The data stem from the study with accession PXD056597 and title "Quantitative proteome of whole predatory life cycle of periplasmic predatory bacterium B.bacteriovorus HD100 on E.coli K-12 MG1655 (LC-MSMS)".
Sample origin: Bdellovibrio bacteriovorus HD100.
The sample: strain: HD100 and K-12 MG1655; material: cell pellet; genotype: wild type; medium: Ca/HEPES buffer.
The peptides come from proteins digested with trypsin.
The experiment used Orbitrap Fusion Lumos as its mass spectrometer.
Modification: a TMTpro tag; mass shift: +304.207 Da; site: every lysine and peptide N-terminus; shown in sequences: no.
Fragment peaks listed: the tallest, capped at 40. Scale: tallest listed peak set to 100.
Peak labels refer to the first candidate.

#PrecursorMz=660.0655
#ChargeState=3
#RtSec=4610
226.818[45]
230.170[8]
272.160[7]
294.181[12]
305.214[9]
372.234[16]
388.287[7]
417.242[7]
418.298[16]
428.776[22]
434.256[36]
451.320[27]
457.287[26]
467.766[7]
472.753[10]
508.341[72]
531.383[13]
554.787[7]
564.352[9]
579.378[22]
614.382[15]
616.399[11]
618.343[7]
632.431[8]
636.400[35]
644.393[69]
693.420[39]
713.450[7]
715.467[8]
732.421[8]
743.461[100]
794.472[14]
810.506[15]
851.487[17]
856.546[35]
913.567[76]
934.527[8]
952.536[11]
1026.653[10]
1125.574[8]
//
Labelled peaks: y1 (451.320); y2 (508.341); y3 (579.378); y4 (636.400); y5 (693.420); y6 (794.472); y7 (851.487); y8 (952.536); b1 (434.256); b3 (644.393); b4 (743.461); b5 (856.546); b6 (913.567); b7 (1026.653); y7-H2O++ (417.242); y8-H2O (934.527); y8-H2O++ (467.766); a3 (616.399); a4 (715.467); internal GIT (272.160); intact tag (305.214)
Candidate: EPLVLGITGTGGAGK
Conf.: very high, 99%
PTMs: only the fixed ones; Explained intensity: 70%; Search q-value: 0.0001; Protein's organism: Bdellovibrio bacteriovorus; Measured neutral mass: 1977.175 Da; Order taken from the database: P2-L3